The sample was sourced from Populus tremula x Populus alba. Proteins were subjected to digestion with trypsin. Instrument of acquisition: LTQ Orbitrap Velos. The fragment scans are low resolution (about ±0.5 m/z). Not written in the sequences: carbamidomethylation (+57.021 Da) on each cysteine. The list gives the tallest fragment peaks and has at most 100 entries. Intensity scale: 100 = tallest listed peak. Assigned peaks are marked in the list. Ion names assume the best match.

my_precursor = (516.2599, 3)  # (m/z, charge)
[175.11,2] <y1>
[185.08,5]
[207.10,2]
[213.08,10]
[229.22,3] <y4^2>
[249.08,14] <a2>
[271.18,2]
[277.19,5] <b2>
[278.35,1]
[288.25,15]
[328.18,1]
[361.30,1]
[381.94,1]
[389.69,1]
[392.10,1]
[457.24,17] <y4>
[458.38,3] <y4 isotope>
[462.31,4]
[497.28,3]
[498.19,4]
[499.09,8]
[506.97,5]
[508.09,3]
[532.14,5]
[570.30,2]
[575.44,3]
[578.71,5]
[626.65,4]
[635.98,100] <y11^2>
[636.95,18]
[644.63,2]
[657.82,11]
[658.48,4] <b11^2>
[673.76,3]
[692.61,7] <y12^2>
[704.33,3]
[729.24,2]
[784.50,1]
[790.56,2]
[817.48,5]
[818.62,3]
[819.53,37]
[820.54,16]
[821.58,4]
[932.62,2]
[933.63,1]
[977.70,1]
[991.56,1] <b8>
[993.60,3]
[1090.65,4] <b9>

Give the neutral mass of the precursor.
1545.758 Da [(m/z − 1.00728) × 3].

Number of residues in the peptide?
Residue count: 13.

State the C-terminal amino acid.
R (arginine).

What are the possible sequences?
  YIDVEHFSVPQGR	0.99

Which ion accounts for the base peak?
m/z 635.98 corresponds to y11^2, i.e. the last 11 residues (DVEHFSVPQGR), charge 2+.